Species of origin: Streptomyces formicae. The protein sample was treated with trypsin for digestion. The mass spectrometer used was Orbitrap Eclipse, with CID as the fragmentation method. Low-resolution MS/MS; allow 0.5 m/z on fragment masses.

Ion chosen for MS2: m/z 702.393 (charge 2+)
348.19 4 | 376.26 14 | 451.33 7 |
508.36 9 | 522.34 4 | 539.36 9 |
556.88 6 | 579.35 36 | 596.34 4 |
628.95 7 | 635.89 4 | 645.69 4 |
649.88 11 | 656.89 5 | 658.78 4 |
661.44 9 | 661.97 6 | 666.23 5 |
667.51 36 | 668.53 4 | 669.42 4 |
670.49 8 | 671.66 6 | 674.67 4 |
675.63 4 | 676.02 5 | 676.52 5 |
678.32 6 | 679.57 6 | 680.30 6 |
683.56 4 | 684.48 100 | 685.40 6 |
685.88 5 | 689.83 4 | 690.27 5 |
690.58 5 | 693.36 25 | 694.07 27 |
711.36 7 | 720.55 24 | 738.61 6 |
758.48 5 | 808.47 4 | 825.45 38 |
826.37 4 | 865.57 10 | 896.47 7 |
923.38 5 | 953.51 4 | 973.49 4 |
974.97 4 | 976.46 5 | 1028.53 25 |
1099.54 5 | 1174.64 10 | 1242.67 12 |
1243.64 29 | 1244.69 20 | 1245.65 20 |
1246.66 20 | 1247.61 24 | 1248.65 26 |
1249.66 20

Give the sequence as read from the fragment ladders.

The uncharged mass of the precursor at m/z 702.393 (2+) is 1402.771 Da.

y ions in order from the C-terminus, measured from water plus a proton (19.018):
y1 451.33: +432.31 = K(+304.21)
y2 508.36: +57.03 = G
y3 579.35: +70.99 = A
y? 865.57: +286.22 = an open gap
y? 1028.53: +162.96 = Y
Difference between MH+ and the last y ion: 375.25 = A with the terminal +304.21

Reading from the N-terminal end, the b series starts at a proton (1.007):
b1 376.26: +375.25 = A with the terminal +304.21
b2 539.36: +163.10 = Y
b3 596.34: +56.98 = G
b5 825.45: +229.11 = possibly D + N, or Q + T (order not shown)
b6 896.47: +71.02 = A
b7 953.51: +57.04 = G
End of the b ladder to MH+ - H2O: 432.26 = K(+304.21)

What the steps support is (tmtpro)-AYG[gap 229.11]AGK(tmtpro); they leave the rest open.

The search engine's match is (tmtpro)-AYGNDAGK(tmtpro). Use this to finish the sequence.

- ND: calculated 229.070, observed 229.11
The whole peptide comes to 1402.770 Da, against 1402.771 measured.

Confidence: very high, 99%
Assignments: b1 376.26, y1 451.33, y2 508.36, b2 539.36, y3 579.35, b3 596.34, b5 825.45, b5 isotope 826.37, y6 865.57, b6 896.47, b7 953.51, y7 1028.53